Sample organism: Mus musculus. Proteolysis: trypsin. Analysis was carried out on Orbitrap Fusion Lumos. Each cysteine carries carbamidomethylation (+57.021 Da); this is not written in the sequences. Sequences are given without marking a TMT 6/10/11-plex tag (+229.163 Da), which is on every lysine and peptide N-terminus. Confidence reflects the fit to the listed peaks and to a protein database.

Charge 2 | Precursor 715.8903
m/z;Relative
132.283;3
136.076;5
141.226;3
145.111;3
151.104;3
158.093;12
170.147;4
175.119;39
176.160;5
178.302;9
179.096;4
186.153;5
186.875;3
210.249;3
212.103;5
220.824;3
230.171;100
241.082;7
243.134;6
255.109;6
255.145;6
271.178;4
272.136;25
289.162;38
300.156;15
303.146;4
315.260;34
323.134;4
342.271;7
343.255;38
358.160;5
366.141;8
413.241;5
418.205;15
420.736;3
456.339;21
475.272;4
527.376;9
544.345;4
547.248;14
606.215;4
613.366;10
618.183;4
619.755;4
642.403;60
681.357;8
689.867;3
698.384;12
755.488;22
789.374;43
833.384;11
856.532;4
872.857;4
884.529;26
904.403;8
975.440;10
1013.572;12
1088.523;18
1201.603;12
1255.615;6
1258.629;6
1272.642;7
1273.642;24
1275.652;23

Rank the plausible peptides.
ILADLEEENR
Match confidence: 99%

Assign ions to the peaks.
y1: 175.12
y2: 289.16
y3: 418.21
y4: 547.25
y6: 789.37
y7: 904.40
y8: 975.44
y9: 1088.52
b1: 343.26
b2: 456.34
b3: 527.38
b4: 642.40
b5: 755.49
b6: 884.53
b7: 1013.57
y1-17: 158.09
y2-17: 272.14
a1: 315.26
a6: 856.53
internal LE: 243.13
internal LAD: 300.16
internal DLE: 358.16
internal LADL: 413.24
whole tag: 230.17

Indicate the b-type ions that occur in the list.
b1, b2, b3, b4, b5, b6 and b7.